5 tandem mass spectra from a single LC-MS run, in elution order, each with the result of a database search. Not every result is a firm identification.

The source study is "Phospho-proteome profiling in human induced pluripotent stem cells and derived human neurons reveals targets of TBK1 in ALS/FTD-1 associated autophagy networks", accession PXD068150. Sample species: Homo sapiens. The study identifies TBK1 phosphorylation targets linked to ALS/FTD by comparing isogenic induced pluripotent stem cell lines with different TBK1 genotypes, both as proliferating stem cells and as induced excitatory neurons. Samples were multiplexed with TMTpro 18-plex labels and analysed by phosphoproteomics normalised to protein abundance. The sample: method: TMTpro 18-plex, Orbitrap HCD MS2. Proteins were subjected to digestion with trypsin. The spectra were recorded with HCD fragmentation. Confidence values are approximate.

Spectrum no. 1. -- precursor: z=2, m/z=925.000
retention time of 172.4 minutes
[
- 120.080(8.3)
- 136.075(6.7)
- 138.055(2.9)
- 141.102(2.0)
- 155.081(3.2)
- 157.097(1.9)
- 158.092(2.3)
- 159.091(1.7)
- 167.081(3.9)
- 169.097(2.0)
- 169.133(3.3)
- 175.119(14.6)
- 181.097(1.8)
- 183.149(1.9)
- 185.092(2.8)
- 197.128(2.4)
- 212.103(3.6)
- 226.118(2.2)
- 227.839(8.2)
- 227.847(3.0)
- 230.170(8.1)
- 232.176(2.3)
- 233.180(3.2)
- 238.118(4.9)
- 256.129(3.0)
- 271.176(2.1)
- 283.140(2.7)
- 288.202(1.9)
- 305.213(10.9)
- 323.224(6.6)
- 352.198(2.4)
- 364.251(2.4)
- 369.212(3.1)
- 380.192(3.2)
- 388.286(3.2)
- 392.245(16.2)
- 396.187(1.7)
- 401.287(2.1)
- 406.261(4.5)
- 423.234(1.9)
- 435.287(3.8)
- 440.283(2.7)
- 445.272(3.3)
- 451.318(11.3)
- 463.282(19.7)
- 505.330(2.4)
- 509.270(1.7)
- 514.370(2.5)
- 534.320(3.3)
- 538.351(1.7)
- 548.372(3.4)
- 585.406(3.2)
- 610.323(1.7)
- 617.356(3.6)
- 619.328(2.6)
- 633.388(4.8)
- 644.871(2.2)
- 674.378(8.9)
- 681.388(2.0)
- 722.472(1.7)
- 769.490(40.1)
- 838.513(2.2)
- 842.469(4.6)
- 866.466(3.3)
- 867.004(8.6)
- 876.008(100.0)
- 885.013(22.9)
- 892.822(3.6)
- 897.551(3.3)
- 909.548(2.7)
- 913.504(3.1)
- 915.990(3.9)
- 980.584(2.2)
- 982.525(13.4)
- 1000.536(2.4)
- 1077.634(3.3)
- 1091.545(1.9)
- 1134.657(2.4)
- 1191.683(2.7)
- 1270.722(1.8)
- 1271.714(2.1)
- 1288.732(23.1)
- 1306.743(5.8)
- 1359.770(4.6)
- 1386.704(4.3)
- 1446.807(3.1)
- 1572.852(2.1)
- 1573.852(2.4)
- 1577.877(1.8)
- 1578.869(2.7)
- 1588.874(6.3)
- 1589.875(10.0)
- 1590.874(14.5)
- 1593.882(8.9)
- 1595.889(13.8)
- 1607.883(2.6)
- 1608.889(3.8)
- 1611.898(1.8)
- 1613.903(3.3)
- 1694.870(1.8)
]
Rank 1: (+304.21)-SAPGGPAAS(+79.97)PSALLLR
ID confidence: 98%
Monoisotopic mass: 1847.9831 Da | Backbone bonds with an ion: 12 of 15 | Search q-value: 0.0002 | Measured neutral mass: 1847.985 Da
Identified fragments:
- precursor-H3PO4++, 876.008
- y7, 769.490
- y14-H3PO4, 1288.732
- b2, 463.282
- b1, 392.245
- y1, 175.119
- b9-H3PO4, 982.525
- tag ion, 305.213
- b5, 674.378
- int(PSA-H2O), 238.118
- b7, 842.469
- y15-H3PO4, 1359.770
- y14, 1386.704
- precursor-H2O++, 915.990
- int(PS-H2O), 167.081
- a2, 435.287
- b4, 617.356
- int(PGG), 212.103
- y11-H3PO4, 1077.634
- b2-H2O, 445.272
- y5, 585.406
- int(PGGPA), 380.192
- int(PG), 155.081
- int(PSAL), 369.212
- b8, 913.504
- int(PSA), 256.129
- int(PS), 185.092
- y13-H3PO4, 1191.683
- int(APGG), 283.140
- y9-H3PO4, 909.548
- y4, 514.370
- a1, 364.251
- y12-H3PO4, 1134.657
- y1-NH3, 158.092
- int(APG), 226.118
- y10-H3PO4, 980.584
- y14-H3PO4++, 644.871
- y8-H3PO4, 838.513
- y3, 401.287
- y2-NH3, 271.176
- int(AP), 169.097
- int(AP-CO), 141.102
- y2, 288.202
- int(PS-CO), 157.097

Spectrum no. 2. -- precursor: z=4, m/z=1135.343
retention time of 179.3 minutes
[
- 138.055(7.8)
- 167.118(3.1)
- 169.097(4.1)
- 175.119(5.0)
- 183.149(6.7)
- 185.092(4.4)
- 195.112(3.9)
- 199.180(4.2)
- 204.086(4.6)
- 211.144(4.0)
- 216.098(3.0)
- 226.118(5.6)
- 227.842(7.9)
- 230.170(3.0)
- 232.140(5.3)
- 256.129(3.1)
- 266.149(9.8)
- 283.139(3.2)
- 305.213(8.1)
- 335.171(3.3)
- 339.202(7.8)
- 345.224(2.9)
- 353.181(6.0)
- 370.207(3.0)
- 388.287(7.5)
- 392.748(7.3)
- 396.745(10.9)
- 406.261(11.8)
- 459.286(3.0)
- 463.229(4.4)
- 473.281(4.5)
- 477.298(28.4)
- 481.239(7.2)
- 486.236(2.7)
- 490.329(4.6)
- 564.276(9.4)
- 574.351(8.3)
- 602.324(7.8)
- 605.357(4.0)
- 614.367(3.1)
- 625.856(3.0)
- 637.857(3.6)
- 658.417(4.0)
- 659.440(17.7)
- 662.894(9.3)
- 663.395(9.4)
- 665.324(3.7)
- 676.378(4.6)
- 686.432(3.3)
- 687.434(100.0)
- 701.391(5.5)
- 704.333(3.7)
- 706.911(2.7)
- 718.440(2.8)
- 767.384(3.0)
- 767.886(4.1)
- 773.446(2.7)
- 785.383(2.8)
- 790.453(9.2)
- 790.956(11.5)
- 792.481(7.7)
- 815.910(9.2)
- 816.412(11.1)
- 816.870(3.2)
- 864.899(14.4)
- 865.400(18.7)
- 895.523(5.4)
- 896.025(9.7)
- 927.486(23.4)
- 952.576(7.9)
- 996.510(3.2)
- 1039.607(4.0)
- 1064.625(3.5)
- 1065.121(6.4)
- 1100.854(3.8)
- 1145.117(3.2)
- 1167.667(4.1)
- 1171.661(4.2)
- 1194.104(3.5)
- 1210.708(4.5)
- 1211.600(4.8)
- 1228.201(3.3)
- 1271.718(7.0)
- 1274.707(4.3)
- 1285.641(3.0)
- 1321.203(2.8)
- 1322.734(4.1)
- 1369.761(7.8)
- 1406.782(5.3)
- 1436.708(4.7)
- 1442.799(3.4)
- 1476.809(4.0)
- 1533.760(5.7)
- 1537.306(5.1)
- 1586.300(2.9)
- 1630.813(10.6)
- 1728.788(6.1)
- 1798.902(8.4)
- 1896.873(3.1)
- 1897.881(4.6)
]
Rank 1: (+304.21)-TAPLPPASQTTPLQM(+15.99)ALNGK(+304.21)PAPPPQSQS(+79.97)PEVEQLGR
ID confidence: 95%
Not ruled out: (+304.21)-TAPLPPASQTTPLQM(+15.99)ALNGK(+304.21)PAPPPQS(+79.97)QSPEVEQLGR (confidence 5%)
Positional isomers that this scan does not fully resolve.
Monoisotopic mass: 4537.3537 Da | Backbone bonds with an ion: 17 of 36 | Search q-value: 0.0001 | Measured neutral mass: 4537.343 Da
Identified fragments (first sequence):
- b4, 687.434
- b2, 477.298
- y8, 927.486
- y15++ iso1, 865.400
- a4, 659.440
- y15++, 864.899
- b1, 406.261
- y15-H3PO4++ iso1, 816.412
- y15-H3PO4, 1630.813
- int(PPA), 266.149
- y15-H3PO4++, 815.910
- y17-H3PO4, 1798.902
- b3, 574.351
- tag ion, 305.213
- b7, 952.576
- b11, 1369.761
- y5, 602.324
- int(PLQ), 339.202
- int(PPASQ), 481.239
- int(PL-CO), 183.149
- y15, 1728.788
- int(PPAS), 353.181
- y14-H3PO4, 1533.760
- int(PQ), 226.118
- y6, 701.391
- y2, 232.140
- y1, 175.119
- y11-H3PO4, 1211.600
- y13-H3PO4, 1436.708
- int(GK(+304.21)), 490.329
- y17 iso1, 1897.881
- y4, 473.281
- b9, 1167.667
- y14-H3PO4++ iso1, 767.886
- int(AP), 169.097
- int(GK(+304.21)PA), 658.417
- b8, 1039.607
- int(PL), 211.144
- int(PP), 195.112
- y9-H3PO4, 996.510
- int(PP-CO), 167.118
- int(PAS), 256.129
- y17, 1896.873
- b2-H2O, 459.286
- int(SQ), 216.098
- y14-H3PO4++, 767.384
- y3, 345.224
- int(PLQM(+15.99)), 486.236

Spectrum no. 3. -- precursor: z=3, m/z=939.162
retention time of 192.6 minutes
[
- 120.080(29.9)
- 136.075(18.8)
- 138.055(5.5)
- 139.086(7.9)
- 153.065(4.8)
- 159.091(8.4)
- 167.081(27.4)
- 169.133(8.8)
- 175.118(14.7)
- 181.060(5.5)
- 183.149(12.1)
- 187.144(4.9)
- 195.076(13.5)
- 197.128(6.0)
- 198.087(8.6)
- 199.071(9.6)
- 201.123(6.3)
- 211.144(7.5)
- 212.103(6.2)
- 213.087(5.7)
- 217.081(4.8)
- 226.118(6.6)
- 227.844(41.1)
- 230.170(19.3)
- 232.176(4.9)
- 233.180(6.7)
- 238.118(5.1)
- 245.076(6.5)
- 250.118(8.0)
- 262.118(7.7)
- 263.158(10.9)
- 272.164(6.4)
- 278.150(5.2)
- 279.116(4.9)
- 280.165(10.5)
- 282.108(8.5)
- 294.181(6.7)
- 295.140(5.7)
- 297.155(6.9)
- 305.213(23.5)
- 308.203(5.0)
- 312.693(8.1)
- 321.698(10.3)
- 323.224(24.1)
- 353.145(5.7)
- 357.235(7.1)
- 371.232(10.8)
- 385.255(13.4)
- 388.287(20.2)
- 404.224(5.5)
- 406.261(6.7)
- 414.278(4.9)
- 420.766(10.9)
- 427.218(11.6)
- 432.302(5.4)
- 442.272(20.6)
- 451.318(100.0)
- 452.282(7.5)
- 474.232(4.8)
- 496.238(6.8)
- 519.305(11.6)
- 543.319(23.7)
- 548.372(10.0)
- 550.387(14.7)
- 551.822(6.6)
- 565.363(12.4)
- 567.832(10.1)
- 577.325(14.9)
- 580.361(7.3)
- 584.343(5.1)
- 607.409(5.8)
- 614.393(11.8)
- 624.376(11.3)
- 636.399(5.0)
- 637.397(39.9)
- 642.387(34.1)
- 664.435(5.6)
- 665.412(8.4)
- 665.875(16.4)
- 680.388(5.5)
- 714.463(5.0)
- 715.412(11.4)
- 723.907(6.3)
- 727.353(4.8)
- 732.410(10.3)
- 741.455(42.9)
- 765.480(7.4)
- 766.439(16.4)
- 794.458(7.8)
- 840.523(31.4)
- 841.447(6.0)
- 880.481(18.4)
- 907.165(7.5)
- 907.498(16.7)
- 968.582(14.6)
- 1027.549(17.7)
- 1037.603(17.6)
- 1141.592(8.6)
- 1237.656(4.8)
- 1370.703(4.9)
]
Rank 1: (+304.21)-HTVVVQS(+79.97)PLTDLNFNEWK(+304.21)
ID confidence: 99%
Monoisotopic mass: 2814.4603 Da | Backbone bonds with an ion: 12 of 17 | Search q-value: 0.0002 | Measured neutral mass: 2814.464 Da
Identified fragments:
- y1, 451.318
- b4, 741.455
- y2, 637.397
- b3, 642.387
- b5, 840.523
- F immonium, 120.080
- b2, 543.319
- tag ion, 305.213
- b1, 442.272
- y4, 880.481
- y5, 1027.549
- b7-H3PO4, 1037.603
- y3, 766.439
- b6, 968.582
- int(PL-CO), 183.149
- a3, 614.393
- b7-H3PO4++, 519.305
- int(PLTD), 427.218
- b3-H2O, 624.376
- b2-H2O++, 263.158
- b5++, 420.766
- b4++, 371.232
- b3++, 321.698
- b11-H3PO4++, 732.410
- b8-H3PO4++, 567.832
- int(TD-H2O), 199.071
- y6, 1141.592
- W immonium, 159.091
- b3-H2O++, 312.693
- int(NF), 262.118
- int(PL), 211.144
- b2++, 272.164
- int(TV), 201.123
- a1, 414.278
- int(TD), 217.081
- y7-NH3, 1237.656

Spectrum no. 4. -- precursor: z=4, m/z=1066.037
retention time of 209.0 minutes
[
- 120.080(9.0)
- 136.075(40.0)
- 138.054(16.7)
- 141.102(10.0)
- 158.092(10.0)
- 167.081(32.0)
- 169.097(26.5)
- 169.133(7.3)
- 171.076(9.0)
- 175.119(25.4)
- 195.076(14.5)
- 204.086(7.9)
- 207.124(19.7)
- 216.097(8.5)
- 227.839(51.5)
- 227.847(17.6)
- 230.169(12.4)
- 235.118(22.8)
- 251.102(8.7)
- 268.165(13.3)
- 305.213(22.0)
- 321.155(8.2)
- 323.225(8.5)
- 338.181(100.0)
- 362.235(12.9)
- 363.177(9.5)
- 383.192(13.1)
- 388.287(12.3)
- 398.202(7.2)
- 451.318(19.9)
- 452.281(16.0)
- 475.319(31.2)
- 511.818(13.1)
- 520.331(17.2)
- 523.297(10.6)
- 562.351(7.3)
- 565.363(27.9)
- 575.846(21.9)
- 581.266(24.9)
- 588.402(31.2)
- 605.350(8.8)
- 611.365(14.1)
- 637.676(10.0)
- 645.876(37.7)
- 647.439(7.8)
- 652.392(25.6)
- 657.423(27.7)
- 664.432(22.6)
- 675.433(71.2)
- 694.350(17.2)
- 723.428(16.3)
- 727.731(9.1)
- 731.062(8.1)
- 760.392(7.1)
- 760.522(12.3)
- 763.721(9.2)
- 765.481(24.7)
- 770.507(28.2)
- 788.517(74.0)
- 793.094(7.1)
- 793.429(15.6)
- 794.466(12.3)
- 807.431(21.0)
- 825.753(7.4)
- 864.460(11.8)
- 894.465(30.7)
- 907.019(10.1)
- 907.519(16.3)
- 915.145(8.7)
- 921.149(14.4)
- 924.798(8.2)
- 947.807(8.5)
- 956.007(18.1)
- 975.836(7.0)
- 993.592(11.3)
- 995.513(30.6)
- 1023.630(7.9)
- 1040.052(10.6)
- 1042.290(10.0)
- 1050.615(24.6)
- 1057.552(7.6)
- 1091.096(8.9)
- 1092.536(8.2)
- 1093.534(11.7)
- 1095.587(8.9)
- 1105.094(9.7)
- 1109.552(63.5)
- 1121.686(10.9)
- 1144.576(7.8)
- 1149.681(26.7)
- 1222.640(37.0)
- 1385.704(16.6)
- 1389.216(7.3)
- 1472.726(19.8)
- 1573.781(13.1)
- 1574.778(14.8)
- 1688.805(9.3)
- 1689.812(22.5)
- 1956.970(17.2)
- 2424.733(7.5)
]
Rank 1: (+304.21)-GILSLPHQAS(+79.97)PVSRT(+79.97)PSLPAVDTSYINTSLIQDYR
ID confidence: 65%
Not ruled out: (+304.21)-GILSLPHQAS(+79.97)PVS(+79.97)RTPSLPAVDTSYINTSLIQDYR (confidence 25%); (+304.21)-GILSLPHQAS(+79.97)PVSRTPS(+79.97)LPAVDTSYINTSLIQDYR (confidence 5%)
Positional isomers that this scan does not fully resolve.
Measured neutral mass: 4260.119 Da
Identified fragments (first sequence):
- y2, 338.181
- b5, 788.517
- b4, 675.433
- y9, 1109.552
- Y immonium, 136.075
- b10-H3PO4++, 645.876
- y10, 1222.640
- b3, 588.402
- b2, 475.319
- y7, 894.465
- y8, 995.513
- b5-H2O, 770.507
- b4-H2O, 657.423
- int(PA), 169.097
- y1, 175.119
- y4, 581.266
- int(PH), 235.118
- tag ion, 305.213
- b8++, 575.846
- y6, 807.431
- y12, 1472.726
- int(PH-CO), 207.124
- b15-H3PO4++, 956.007
- y5, 694.350
- y11, 1385.704
- y13 iso1, 1574.778
- b9++, 611.365
- int(PAV), 268.165
- b7++, 511.818
- y13, 1573.781
- int(PAVD), 383.192
- b1, 362.235
- a5, 760.522
- int(PA-CO), 141.102
- y1-NH3, 158.092
- int(PHQ), 363.177
- y14, 1688.805
- int(SY), 251.102
- int(NT), 216.097
- y9-NH3, 1092.536
- y2-NH3, 321.155
- b18-H2O++, 1144.576
- a4, 647.439

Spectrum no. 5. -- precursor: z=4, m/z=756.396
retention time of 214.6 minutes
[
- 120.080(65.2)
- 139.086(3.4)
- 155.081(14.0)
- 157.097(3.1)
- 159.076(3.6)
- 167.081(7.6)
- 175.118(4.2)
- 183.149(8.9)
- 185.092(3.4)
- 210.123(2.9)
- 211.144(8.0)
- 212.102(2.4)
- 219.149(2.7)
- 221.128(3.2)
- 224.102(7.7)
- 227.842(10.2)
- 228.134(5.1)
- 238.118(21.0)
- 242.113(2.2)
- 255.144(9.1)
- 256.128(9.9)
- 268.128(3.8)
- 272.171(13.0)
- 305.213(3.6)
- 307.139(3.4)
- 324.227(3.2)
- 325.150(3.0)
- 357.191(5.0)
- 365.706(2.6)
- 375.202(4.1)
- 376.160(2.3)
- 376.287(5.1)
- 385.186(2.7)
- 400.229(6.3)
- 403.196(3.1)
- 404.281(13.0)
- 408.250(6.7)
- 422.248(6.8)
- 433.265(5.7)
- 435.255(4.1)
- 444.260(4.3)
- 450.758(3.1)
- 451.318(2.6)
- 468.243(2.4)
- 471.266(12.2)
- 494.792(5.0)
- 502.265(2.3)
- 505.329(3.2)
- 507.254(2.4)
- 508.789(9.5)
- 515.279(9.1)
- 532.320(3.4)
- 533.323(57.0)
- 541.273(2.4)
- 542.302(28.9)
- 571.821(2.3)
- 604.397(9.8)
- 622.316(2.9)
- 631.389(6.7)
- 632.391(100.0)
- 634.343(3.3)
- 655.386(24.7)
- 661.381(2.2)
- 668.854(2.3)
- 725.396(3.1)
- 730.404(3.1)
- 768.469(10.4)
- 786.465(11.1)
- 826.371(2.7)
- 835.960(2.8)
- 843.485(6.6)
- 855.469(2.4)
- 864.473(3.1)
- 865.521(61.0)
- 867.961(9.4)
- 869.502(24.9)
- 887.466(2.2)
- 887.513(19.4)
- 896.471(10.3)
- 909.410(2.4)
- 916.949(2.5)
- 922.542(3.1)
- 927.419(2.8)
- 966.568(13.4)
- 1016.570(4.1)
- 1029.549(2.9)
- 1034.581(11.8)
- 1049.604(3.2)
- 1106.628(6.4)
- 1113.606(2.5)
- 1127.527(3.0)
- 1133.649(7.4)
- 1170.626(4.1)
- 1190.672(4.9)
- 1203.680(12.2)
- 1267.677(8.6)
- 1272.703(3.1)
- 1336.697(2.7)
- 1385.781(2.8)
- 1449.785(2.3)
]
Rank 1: (+304.21)-VEVPGTFVGPSTLS(+79.97)PGM(+15.99)TPLLAAQPR
ID confidence: 99%
Monoisotopic mass: 3021.5571 Da | Backbone bonds with an ion: 20 of 25 | Measured neutral mass: 3021.555 Da
Identified fragments:
- b3, 632.391
- F immonium, 120.080
- y8, 865.521
- b2, 533.323
- y5, 542.302
- b6-H2O, 869.502
- y6, 655.386
- int(PGT-H2O), 238.118
- b6, 887.513
- int(PG), 155.081
- y9, 966.568
- b1, 404.281
- y2, 272.171
- y4, 471.266
- y12-CH4SO, 1203.680
- b7, 1034.581
- b5, 786.465
- y7, 768.469
- y18-H3PO4++, 896.471
- int(PGT), 256.128
- a3, 604.397
- y17-H3PO4++, 867.961
- y2-NH3, 255.144
- int(PL-CO), 183.149
- y12, 1267.677
- int(PL), 211.144
- int(GPS-H2O), 224.102
- int(PS-H2O), 167.081
- b8, 1133.649
- y11-CH4SO, 1106.628
- y3, 400.229
- y8++, 433.265
- a1, 376.287
- b9, 1190.672
- y1, 175.118
- b7-H2O, 1016.570
- y11, 1170.626
- tag ion, 305.213
- int(GT), 159.076
- int(PS), 185.092
- y12++, 634.343
- a2, 505.329
- y10-CH4SO, 1049.604
- int(PLL), 324.227
- int(VG), 157.097
- y14-H3PO4++, 725.396
- int(PGTF), 403.196
- y13-H3PO4, 1336.697
- y17++, 916.949
- y10, 1113.606
- y13-H3PO4++, 668.854
- int(PGTFV), 502.265
- y14-H3PO4, 1449.785
- int(GPS), 242.113